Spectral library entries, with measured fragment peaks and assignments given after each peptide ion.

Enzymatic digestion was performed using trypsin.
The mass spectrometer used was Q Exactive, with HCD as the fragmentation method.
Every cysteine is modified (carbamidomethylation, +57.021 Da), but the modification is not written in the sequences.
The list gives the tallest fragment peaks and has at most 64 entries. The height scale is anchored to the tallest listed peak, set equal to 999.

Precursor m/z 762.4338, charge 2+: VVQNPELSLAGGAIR
(1083.613 999) y11
(744.435 351) y8
(1197.657 274) y12
(171.149 243) a2
(243.108 239) internal-QN
(857.519 190) y9
(327.202 188) b3
(544.319 178) y6
(233.128 170)
(199.144 158) b2
(473.282 155) y5
(389.181 155)
(657.404 141) y7
(226.081 132)
(225.098 111)
(986.563 101) y10
(261.123 100)
(849.390 98)
(542.311 98) y11^2+
(227.102 97) internal-PE
(159.112 87)
(198.087 82)
(175.118 79) y1
(228.133 77) internal-VQ
(848.388 77)
(654.356 75) y13-H2O^2+
(948.457 74)
(215.114 74) internal-QN-CO
(1325.711 72) y13
(340.188 54) internal-PEL
(136.076 54)
(1059.493 53)
(947.464 53)
(342.178 51) internal-VQN
(303.145 50)
(441.247 50) b4
(110.072 49)
(452.175 49)
(1308.702 47)
(1336.667 46)
(370.169 45)
(731.400 44)
(648.272 43)
(197.103 40)
(1180.624 40) y12-NH3
(1076.518 36)
(181.061 36)
(534.221 35)
(1239.585 35)
(323.135 32)
(488.249 32)
(1058.496 31)
(1065.599 30) y11-H2O
(292.129 30)
(1435.754 29)
(668.824 29)
(447.199 29)
(416.260 28) y4
(199.108 27) internal-PE-CO
(396.224 27)
(533.305 26) y11-H2O^2+
(650.312 25) b6-NH3
(1436.734 25)
(169.097 24)
Reliability: firm, 99%

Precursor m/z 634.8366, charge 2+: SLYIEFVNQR
(318.147 999)
(219.079 721)
(136.076 595) imm Y
(185.164 438)
(792.398 365) y6
(173.128 291) a2
(213.159 284)
(120.081 224) imm F
(201.123 211) b2
(611.369 209)
(1055.581 189)
(905.484 185) y7
(663.356 183) y5
(1054.577 182)
(683.408 179)
(682.407 178)
(812.453 177)
(175.118 177) y1
(138.055 162)
(431.232 149)
(249.160 143)
(202.053 136)
(610.365 130)
(205.097 126)
(1068.540 115) y8
(811.456 114)
(364.186 112) b3
(925.537 108)
(537.316 107)
(215.138 105)
(110.072 105)
(342.203 100)
(272.171 98)
(617.320 94)
(403.237 85)
(310.150 85)
(243.134 76)
(621.299 74)
(159.092 69)
(290.153 68)
(318.179 67)
(681.402 66)
(417.223 63) y3
(197.128 58)
(159.076 57)
(235.109 56)
(226.120 54)
(129.102 54)
(183.149 54)
(283.144 53)
(516.289 52) y4
(239.112 52)
(730.394 50)
(254.149 49)
(1053.566 49)
(166.086 48)
(255.145 47)
(306.188 47)
(924.527 45)
(115.087 42)
(1037.576 42)
(263.102 41)
(319.162 41)
(147.113 41)
Reliability: firm, 99%

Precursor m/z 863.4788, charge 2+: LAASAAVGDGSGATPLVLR
(1142.611 999) y12
(970.567 479) y10
(1241.683 434) y13
(284.197 381)
(175.119 336) y1
(1266.562 268)
(846.430 250)
(1312.711 237) y14
(910.431 236)
(1085.586 209) y11
(1242.669 189)
(325.187 177) b4-H2O
(597.410 176) y5
(288.204 163) y2
(185.129 159) b2
(129.102 157)
(230.114 156) internal-AAS
(826.518 153) y8
(171.114 146) internal-AV
(1330.561 137)
(256.167 132) b3
(301.149 131) internal-AASA
(800.405 131)
(396.224 130) b5-H2O
(199.180 130)
(1202.560 128)
(1126.522 123)
(212.103 117) internal-AAS-H2O
(369.286 103)
(698.461 103) y6
(1062.516 103)
(372.186 102)
(471.256 101)
(147.113 100)
(239.177 99)
(467.258 94) b6-H2O
(343.197 93) b4
(485.270 93) b6
(112.087 92) imm R-NH3
(1011.474 92)
(341.217 92)
(414.232 91) b5
(495.294 91)
(136.076 88)
(750.313 88)
(440.251 87)
(400.218 84)
(666.349 81)
(173.129 74)
(365.219 72)
(506.240 71)
(329.186 70)
(157.134 69) a2
(865.444 69)
(513.303 69)
(354.179 68)
(218.149 67)
(386.234 66)
(453.241 65)
(494.258 64)
(695.459 63)
(427.245 59)
(314.305 58)
(254.147 56)
Reliability: firm, 99%

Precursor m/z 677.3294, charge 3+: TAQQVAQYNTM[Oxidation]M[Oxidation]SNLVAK
(218.149 999) y2
(136.075 916) imm Y
(145.097 804) a2
(200.102 623) internal-AQ
(173.092 542) b2
(147.112 527) y1
(129.102 493) y1-H2O
(329.182 478)
(778.406 470) y7
(257.124 443) internal-QQ
(130.086 429) y1-NH3
(240.096 405)
(429.208 403) b4
(317.218 399) y3
(631.378 343) y6
(528.277 341) b5
(200.138 340) y2-H2O
(216.098 323) internal-NT
(842.517 285)
(301.151 280) b3
(668.315 267)
(410.202 252)
(962.493 245) y9-CH4SO
(299.171 232) internal-QVA
(861.446 219) y8-CH4SO
(1112.477 208)
(714.413 206) y7-CH4SO
(129.066 204)
(239.113 201)
(183.076 198)
(228.134 189) internal-QV
(925.439 188) y8
(660.299 185)
(1076.525 185)
(339.167 184)
(983.432 177)
(1026.485 170) y9
(581.277 168)
(214.155 166)
(466.237 166)
(130.065 166)
(110.071 164)
(510.264 162) b5-H2O
(599.311 162) b6
(318.176 160)
(175.118 158)
(232.139 157)
(896.410 155)
(424.193 154)
(544.342 153) y5
(278.114 150) internal-YN
(513.745 144) y9^2+
(427.229 140) internal-AQQV
(562.265 139) y10-NH3^2+
(411.200 138) b4-H2O
(157.133 137)
(166.052 137)
(350.176 136)
(311.170 135)
(694.337 135)
(237.090 135)
(197.129 133)
(809.371 132)
(146.091 128)
Reliability: firm, 99%